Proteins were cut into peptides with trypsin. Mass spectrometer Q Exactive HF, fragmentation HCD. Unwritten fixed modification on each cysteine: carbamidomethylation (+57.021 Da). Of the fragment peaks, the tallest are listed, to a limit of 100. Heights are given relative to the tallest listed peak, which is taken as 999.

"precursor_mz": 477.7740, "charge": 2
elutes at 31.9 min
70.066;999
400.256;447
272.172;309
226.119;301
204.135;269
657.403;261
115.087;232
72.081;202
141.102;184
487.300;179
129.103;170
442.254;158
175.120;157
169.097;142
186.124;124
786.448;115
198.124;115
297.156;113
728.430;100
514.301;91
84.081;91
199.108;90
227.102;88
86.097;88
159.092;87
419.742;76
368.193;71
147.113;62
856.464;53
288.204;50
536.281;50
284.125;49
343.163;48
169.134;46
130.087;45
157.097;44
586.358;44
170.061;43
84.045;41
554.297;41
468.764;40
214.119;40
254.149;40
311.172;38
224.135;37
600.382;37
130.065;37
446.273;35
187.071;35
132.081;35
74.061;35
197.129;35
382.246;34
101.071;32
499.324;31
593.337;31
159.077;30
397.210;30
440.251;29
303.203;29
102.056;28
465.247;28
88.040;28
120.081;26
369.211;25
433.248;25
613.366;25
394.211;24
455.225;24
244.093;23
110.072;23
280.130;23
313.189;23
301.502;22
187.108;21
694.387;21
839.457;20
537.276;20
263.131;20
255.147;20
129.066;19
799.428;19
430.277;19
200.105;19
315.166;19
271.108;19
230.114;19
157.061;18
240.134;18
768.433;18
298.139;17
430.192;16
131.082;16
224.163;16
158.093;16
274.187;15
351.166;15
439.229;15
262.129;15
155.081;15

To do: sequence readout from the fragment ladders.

The precursor sits at m/z 477.7740 with charge 2+, so the neutral mass is 953.533 Da.

In the y series, reading runs from the C-terminus and begins at water plus a proton (19.018):
y1 175.120: +156.102 = R
y2 274.187: +99.067 = V
y? 430.277: +156.090 = maybe R, or G + V; order not shown
y? 487.300: +57.023 = G
y? 600.382: +113.082 = L/I
y? 657.403: +57.021 = G
y? 786.448: +129.045 = E
Step from the final y ion to the whole peptide (MH+): 168.09 = maybe A + P; order not shown

b series, N-terminal end first, starting from the mass of a proton (1.007):
b2 169.097: +168.090 = maybe A + P; order not shown
b3 298.139: +129.042 = E

Partial sequence: [168.090 Da]EGLG[156.090 Da]VR. Any L could be I.

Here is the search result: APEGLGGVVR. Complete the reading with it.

168.090 = AP (calculated 168.090)
156.090 = GV (calculated 156.090)
Its calculated mass is 953.529 Da, and the precursor gives 953.533.

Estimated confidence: 99%
Annotated peaks:
imm(P): 70.07
imm(V): 72.08
imm(E-H2O): 84.05
imm(L/I): 86.10
imm(E): 102.06
a2: 141.10
y1-NH3: 158.09
b2: 169.10
y1: 175.12
y2: 274.19
b3-H2O: 280.13
int(PEG): 284.13
b3: 298.14
int(GGVV): 313.19
int(PEGL): 397.21
y4: 430.28
y9-H2O++: 433.25
y9++: 442.25
precursor-H2O++: 468.76
y5: 487.30
y6: 600.38
y7: 657.40
y8-H2O: 768.43
y8: 786.45
Apparently also in the isolation window: VGGEVPELR (2+), giving b2 157.10, b3 214.12, y2 288.20, b4 343.16, y4 514.30, y5 613.37, y7 799.43